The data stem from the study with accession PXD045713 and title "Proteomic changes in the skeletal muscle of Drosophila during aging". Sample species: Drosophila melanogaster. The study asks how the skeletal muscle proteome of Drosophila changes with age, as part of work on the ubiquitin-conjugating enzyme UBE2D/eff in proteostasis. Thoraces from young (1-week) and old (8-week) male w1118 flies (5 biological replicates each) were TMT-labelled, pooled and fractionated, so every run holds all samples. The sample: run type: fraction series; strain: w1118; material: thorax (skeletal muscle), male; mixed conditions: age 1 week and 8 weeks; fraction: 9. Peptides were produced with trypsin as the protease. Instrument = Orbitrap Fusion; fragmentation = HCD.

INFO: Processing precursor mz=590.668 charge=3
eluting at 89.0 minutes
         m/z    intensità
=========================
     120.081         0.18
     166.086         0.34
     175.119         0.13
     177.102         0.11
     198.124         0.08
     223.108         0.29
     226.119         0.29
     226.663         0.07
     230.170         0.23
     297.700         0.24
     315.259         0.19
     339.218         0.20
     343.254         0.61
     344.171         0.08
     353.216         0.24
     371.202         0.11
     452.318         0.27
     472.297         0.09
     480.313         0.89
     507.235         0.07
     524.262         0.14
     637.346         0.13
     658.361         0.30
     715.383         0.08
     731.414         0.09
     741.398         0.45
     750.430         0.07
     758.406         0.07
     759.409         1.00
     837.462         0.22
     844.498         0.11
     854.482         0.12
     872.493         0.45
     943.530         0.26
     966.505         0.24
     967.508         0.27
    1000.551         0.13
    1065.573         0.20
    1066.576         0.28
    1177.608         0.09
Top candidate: (tmt)-LHPQVESLIYWR
Assignment confidence: 99%
Modifications: a TMT 6/10/11-plex tag on the N-terminus; Molecular formula: C81[13C]4H129N20[15N]O20; Neutral mass: 1768.982 Da; Order not fixed by the main ion series: P3-Q4, Y10-W11
Explained peaks: 175.119 [y1]; 230.170 [intact tag]; 315.259 [a1]; 343.254 [b1]; 344.171 [y2-17]; 353.216 [b4^2+]; 452.318 [a2]; 480.313 [b2]; 507.235 [y3-17]; 524.262 [y3]; 637.346 [y4]; 750.430 [y5]; 837.462 [y6]; 966.505 [y7]; 967.508 [y7 isotope]; 1065.573 [y8]